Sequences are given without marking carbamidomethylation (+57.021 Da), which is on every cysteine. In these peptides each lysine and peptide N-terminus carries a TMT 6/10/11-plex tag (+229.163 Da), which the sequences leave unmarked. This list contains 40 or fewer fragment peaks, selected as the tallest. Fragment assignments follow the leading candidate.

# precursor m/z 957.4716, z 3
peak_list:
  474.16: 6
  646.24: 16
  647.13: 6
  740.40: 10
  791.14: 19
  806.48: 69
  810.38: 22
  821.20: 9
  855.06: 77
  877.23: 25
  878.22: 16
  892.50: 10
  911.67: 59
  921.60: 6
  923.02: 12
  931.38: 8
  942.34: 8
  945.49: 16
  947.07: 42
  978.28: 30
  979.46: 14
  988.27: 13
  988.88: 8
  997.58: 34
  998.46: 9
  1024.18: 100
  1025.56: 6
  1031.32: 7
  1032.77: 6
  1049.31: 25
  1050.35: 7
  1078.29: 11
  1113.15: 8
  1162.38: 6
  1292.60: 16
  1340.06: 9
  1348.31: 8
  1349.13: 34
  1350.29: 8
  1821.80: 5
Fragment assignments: 474.16 -> y4, 646.24 -> y6, 647.13 -> y6 iso1, 740.40 -> b10++, 806.48 -> y7, 810.38 -> b12-H2O++, 821.20 -> b5, 855.06 -> b13++, 877.23 -> y8, 878.22 -> y8 iso1, 892.50 -> b6, 911.67 -> b14++, 947.07 -> b15++, 978.28 -> y9, 979.46 -> y9 iso1, 988.27 -> b16-H2O++, 997.58 -> b16++, 1024.18 -> b17-H2O++, 1025.56 -> y19++, 1031.32 -> y10-H2O, 1032.77 -> b17++, 1049.31 -> y10, 1050.35 -> y10 iso1, 1078.29 -> b7, 1113.15 -> b18++, 1162.38 -> y11, 1292.60 -> b22++, 1340.06 -> b23-H2O++ or b23-NH3++, 1349.13 -> b23++, 1821.80 -> b14
Rank 1: TIYDVAWCQLTGALATACGDDAIR
Probability: 90%
Next best: none
PTMs: only the fixed ones
Molecular formula: C121[13C]4H197N32[15N]O40S2
Protein's organism: Mus musculus
Residues the ladder does not order: T1-V5, C8-L10, T11-A13, G19-D20, D21-A22

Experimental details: Sample: Mus musculus. Enzyme: trypsin. Fragmented by CID. Fragment tolerance: 0.5 m/z.